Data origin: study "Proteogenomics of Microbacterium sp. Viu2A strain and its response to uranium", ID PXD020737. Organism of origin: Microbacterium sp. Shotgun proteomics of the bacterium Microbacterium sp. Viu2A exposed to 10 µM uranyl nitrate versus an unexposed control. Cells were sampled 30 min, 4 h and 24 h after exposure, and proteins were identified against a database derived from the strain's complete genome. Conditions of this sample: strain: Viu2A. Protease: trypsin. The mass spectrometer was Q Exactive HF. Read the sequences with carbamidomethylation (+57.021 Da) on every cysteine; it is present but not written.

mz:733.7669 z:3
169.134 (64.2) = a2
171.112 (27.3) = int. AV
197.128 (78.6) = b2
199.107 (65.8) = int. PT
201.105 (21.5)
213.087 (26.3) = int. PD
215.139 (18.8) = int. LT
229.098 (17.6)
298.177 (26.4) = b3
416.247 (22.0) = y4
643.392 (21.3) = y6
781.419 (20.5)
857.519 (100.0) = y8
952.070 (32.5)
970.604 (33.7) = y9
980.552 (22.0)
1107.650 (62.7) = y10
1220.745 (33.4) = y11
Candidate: VPTPDVSLAVLHLTIARPATK (0.90)
Modifications: none
Calculated mass: 2198.2787 Da
Mass error: +0.1 ppm
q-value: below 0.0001
Measured neutral mass: 2198.279 Da